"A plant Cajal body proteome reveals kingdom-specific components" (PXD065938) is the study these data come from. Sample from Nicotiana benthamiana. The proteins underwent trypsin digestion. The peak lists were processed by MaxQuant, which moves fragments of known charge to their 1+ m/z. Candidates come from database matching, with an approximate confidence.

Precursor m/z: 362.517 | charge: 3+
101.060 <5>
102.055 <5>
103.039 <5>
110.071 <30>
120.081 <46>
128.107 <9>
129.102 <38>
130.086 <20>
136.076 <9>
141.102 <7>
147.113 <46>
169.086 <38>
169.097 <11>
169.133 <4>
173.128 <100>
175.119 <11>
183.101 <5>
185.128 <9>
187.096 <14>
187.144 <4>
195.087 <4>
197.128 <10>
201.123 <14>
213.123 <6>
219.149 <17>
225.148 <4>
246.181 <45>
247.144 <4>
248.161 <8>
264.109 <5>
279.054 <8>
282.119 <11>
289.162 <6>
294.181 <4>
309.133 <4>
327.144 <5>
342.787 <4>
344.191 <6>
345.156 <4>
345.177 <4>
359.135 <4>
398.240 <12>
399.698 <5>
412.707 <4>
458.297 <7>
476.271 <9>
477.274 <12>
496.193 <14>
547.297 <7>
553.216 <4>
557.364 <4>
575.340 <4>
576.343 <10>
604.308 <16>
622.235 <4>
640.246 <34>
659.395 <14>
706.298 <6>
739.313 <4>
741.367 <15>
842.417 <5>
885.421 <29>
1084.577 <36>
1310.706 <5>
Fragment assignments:
  173.13 a2
  147.11 y1
  246.18 y2
  129.10 y1-H2O
  110.07 immonium H
  885.42 y8
  130.09 y1-NH3
  604.31 y5
  741.37 y6
  496.19 HGWD internal
  201.12 b2
  282.12 SGH internal
  264.11 SGH-H2O internal
  399.70 y7²⁺
  359.14 GWD internal
  345.18 b4
Call: SLSGHGWDVK
Confidence: 0.99
PTMs: none
Calculated monoisotopic mass: 1084.5302 Da
Share of listed intensity explained: 46%
Bonds covered: 6 of 9
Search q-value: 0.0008
Observed mass: 1084.529 Da
Stretches of unproven order: S1-L2, G6-D8